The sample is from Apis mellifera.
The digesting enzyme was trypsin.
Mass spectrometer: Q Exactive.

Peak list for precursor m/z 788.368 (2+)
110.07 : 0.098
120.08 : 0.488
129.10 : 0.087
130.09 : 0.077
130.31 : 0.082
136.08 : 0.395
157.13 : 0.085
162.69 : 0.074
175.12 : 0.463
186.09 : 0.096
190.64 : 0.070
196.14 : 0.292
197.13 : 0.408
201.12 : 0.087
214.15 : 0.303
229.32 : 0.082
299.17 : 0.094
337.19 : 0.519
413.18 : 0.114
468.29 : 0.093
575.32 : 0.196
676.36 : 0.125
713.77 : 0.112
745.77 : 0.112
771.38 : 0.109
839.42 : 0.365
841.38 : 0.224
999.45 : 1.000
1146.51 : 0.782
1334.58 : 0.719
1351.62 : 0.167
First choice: QIGMFC(+57.02)YTGLTER
Conf.: very strong
Modifications: carbamidomethylation on C6 | Formula: C68H106N18O21S2 | Monoisotopic mass: 1574.7221 Da | Species: Apis mellifera | Precursor neutral mass: 1574.721 Da | Order not fixed by the main ion series: Q1-I2, G9-E12
Explained peaks: [(120.08, "F immonium"), (136.08, "Y immonium"), (175.12, "y1"), (214.15, "a2"), (299.17, "b3"), (413.18, "b4-NH3"), (575.32, "y5"), (676.36, "y6"), (839.42, "y7"), (999.45, "y8"), (1146.51, "y9"), (1334.58, "y11")]